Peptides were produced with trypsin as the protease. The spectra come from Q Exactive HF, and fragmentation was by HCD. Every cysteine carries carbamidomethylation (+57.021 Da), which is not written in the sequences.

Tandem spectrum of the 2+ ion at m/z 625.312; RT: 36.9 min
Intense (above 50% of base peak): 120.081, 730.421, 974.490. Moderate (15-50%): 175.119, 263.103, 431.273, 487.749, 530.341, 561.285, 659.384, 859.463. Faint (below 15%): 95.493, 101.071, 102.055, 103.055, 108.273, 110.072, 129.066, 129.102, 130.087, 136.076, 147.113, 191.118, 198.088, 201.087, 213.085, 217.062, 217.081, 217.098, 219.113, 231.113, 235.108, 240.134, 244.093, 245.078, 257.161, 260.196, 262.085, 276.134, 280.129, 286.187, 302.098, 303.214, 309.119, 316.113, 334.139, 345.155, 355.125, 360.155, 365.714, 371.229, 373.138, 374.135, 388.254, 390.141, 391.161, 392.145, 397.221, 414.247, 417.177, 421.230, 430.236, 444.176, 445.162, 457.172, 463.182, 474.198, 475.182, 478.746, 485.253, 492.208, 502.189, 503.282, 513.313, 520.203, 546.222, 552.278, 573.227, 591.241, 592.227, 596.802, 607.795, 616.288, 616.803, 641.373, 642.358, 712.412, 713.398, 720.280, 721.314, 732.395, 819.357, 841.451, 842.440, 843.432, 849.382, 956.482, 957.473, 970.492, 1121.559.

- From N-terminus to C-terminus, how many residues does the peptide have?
  11 residues long.

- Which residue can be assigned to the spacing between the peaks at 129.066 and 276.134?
  Delta = 147.068; match: phenylalanine (F) (residue mass 147.068).

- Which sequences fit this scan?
  1) GAFDEAEVQKR (0.99)

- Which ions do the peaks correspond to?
  101.071 [a2] | 102.055 [E immonium] | 120.081 [F immonium] | 129.066 [b2] | 175.119 [y1] | 191.118 [internal-AF-CO] | 201.087 [internal-EA] | 217.081 [internal-DE-CO] | 219.113 [internal-AF] | 235.108 [internal-FD-CO] | 245.078 [internal-DE] | 257.161 [internal-QK] | 263.103 [internal-FD] | 276.134 [b3] | 286.187 [y2-NH3] | 303.214 [y2] | 316.113 [internal-DEA] | 334.139 [internal-AFD] | 365.714 [y6^2+] | 374.135 [internal-FDE-H2O] | 391.161 [b4] | 392.145 [internal-FDE] | 414.247 [y3-NH3] | 421.230 [y7-H2O^2+] | 430.236 [y7^2+] | 431.273 [y3] | 463.182 [internal-AFDE] | 478.746 [y8-H2O^2+] | 487.749 [y8^2+] | 492.208 [a5] | 502.189 [b5-H2O] | 513.313 [y4-NH3] | 520.203 [b5] | 530.341 [y4] | 552.278 [y9-H2O^2+] | 561.285 [y9^2+] | 573.227 [b6-H2O] | 591.241 [b6] | 596.802 [y10^2+] | 616.803 [precursor-NH3^2+] | 641.373 [y5-H2O] | 642.358 [y5-NH3] | 659.384 [y5] | 712.412 [y6-H2O] | 713.398 [y6-NH3] | 720.280 [b7] | 730.421 [y6] | 819.357 [b8] | 841.451 [y7-H2O] | 842.440 [y7-NH3] | 859.463 [y7] | 956.482 [y8-H2O] | 957.473 [y8-NH3] | 974.490 [y8] | 1121.559 [y9]

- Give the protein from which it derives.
  Small ribosomal subunit protein bS16 (rpsP, D8DW52), residues 92 to 102.

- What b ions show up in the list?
  b2, b3, b4, b5, b6, b7 and b8.